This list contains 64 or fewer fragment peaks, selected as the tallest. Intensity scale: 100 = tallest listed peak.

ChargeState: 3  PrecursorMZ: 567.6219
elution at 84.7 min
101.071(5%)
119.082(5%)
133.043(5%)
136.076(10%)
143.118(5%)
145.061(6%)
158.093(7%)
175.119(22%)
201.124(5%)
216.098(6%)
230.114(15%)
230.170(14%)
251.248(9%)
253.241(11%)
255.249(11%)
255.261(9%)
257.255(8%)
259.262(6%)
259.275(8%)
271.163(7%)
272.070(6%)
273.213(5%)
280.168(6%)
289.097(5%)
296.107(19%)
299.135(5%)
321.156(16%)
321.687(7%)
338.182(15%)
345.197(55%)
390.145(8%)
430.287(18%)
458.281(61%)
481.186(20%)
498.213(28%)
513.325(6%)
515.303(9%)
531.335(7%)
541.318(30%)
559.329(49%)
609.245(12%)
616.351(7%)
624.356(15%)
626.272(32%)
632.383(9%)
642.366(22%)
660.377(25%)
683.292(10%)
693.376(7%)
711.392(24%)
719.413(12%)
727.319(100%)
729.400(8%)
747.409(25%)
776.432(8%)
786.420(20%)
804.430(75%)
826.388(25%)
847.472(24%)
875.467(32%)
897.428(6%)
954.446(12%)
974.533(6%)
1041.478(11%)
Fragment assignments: 175.119 -> y1; 338.182 -> y2; 498.213 -> y3; 626.272 -> y4; 727.319 -> y5; 826.388 -> y6; 897.428 -> y7; 954.446 -> y8; 1041.478 -> y9; 345.197 -> b1; 458.281 -> b2; 559.329 -> b3; 660.377 -> b4; 747.409 -> b5; 804.430 -> b6; 875.467 -> b7; 974.533 -> b8; 158.093 -> y1-NH3; 321.156 -> y2-NH3; 481.186 -> y3-NH3; 609.245 -> y4-NH3; 541.318 -> b3-H2O; 642.366 -> b4-H2O; 729.400 -> b5-H2O; 786.420 -> b6-H2O; 430.287 -> a2; 531.335 -> a3; 632.383 -> a4; 719.413 -> a5; 776.432 -> a6; 847.472 -> a7; 145.061 -> internal SG; 201.124 -> internal VT; 216.098 -> internal SGA; 230.114 -> internal TQ; 289.097 -> internal QC(cam); 390.145 -> internal TQC(cam); 101.071 -> immonium Q; 133.043 -> immonium C(cam); 136.076 -> immonium Y; 230.170 -> cleaved tag
Call: (tmt)-DLTTSGAVTQC(cam)YR
Confidence in the match: 99%
Modified residues: a TMT 6/10/11-plex tag on the N-terminus and carbamidomethylation on C11
Molecular formula: C68[13C]4H118N19[15N]O25S
Calculated mass: 1699.8402 Da
Share of listed intensity explained: 81%
Bond coverage: 12 of 12
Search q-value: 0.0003
Protein: 60S ribosomal protein L18a (A0A3Q2DED9)
Location: 99-111
Precursor neutral mass: 1699.844 Da
Residues whose order the peaks leave open: none

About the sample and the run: Sample: Cyprinodon variegatus. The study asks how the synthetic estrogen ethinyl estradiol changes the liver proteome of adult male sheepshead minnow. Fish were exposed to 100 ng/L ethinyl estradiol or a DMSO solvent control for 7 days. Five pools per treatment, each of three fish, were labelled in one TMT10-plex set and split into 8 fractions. Conditions of this sample: run type: fraction series; material: liver; sex: male; TMT mix: 5 ethinyl estradiol 100 ng/L pools and 5 solvent control (DMSO) pools; time: 7 days exposure. Protein digestion was performed with trypsin. Acquisition instrument: LTQ Orbitrap Elite.